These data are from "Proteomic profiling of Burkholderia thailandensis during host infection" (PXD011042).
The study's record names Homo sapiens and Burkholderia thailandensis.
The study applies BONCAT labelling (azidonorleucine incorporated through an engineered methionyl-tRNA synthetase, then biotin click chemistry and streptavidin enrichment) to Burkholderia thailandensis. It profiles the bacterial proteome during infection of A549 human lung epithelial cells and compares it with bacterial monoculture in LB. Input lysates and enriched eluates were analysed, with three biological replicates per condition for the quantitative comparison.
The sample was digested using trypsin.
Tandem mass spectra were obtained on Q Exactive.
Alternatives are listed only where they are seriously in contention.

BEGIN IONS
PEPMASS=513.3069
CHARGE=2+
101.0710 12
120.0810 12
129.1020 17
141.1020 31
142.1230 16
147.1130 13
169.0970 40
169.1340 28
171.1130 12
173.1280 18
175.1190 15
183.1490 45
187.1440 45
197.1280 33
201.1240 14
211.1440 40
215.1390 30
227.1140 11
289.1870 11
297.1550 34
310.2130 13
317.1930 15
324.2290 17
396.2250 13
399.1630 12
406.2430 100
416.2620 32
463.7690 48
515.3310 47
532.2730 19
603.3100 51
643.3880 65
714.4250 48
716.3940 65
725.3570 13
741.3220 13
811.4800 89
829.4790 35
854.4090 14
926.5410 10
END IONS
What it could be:
1) VPLLAAGDAAK | probable
Precursor error: +7.4 ppm
Explained intensity: 38%
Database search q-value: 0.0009
Protein's organism: Burkholderia thailandensis
Ion assignments: {"716.3940": "y8", "603.3100": "y7", "463.7690": "y10^2+", "183.1490": "int PL-28", "211.1440": "int PL", "829.4790": "y9", "197.1280": "b2", "169.1340": "a2", "532.2730": "y6", "324.2290": "int PLL", "129.1020": "y1-18", "201.1240": "y2-17", "310.2130": "b3", "147.1130": "y1", "289.1870": "y3"}